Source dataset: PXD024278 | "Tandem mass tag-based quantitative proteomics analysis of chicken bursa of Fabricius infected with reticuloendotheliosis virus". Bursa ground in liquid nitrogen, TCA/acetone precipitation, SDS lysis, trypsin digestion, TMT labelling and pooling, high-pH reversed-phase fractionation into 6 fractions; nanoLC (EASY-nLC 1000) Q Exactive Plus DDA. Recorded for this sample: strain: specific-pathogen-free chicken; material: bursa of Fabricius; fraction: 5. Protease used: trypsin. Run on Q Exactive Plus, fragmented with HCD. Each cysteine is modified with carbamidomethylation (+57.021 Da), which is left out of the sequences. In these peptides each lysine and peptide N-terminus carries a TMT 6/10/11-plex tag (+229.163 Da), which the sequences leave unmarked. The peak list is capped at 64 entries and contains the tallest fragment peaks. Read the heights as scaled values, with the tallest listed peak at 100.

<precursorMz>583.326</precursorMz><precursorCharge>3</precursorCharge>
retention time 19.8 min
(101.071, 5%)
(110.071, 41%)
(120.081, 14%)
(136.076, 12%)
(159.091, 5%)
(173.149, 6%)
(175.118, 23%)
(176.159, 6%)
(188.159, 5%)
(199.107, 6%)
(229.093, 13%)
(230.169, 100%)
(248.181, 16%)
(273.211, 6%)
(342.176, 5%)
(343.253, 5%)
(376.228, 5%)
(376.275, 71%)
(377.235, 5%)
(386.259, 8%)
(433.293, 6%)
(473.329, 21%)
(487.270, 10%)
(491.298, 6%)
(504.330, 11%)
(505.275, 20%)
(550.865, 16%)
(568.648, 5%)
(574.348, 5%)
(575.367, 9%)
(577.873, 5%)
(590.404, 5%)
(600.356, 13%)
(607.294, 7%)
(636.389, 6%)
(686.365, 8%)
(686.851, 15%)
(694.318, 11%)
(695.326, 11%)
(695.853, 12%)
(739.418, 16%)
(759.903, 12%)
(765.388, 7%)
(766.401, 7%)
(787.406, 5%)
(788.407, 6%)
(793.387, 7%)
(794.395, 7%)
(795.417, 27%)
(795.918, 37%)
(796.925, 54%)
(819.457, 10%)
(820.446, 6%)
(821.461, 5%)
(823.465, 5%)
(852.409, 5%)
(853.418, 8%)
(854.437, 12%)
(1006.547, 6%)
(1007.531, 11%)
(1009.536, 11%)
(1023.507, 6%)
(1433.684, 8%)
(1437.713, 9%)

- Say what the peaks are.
  376.275 y1
491.298 y2
739.418 y4
854.437 y5
686.365 y7++
377.235 b1
1009.536 b4
505.275 b4++
686.851 b7++
120.081 imm F
230.169 whole tag

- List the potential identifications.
  FCKDTFDK
P(correct): 99%

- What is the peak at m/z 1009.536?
  What appears at m/z 1009.536 is b4, namely the first 4 residues (FCKD), charge 1+.